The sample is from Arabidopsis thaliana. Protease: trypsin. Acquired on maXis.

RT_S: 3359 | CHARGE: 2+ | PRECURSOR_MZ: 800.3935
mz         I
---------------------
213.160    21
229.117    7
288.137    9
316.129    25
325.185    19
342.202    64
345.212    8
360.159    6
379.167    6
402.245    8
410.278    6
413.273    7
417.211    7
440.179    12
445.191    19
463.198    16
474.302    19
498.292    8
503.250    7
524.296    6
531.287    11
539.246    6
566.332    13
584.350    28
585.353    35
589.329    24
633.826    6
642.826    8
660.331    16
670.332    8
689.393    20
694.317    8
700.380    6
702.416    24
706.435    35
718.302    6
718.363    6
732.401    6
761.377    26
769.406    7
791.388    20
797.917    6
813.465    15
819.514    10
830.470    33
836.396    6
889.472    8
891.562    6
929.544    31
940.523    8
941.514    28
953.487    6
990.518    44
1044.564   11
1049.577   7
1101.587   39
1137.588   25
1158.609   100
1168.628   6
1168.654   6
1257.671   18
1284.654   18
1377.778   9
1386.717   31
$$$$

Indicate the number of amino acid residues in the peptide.
Length: 12 residues.

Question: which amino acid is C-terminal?
Arginine (R)

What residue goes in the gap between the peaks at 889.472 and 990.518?
Gap 101.046: threonine (T), residue mass 101.048.

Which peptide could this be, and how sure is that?
EWFFTKTEELNR, probability 0.99

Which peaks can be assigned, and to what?
y3 402.245, y4 531.287, y5 660.331, y6 761.377, y7 889.472, y8 990.518, y9 1137.588, y10 1284.654, y10^2+ 642.826, b2 316.129, b3 463.198, y10-H2O^2+ 633.826, b3-H2O 445.191, a2 288.137, parent-H2O^2+ 791.388

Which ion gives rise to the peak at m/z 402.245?
At m/z 402.245: y3, corresponding to the last 3 residues (LNR), charge 1+.

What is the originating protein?
Keratin, type I cytoskeletal 14 (KRT14, P02533, Homo sapiens), residues 304 to 315.

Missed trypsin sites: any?
Missed cleavages: 1; C-terminal to K6.

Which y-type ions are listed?
y3, y4, y5, y6, y7, y8, y9 and y10.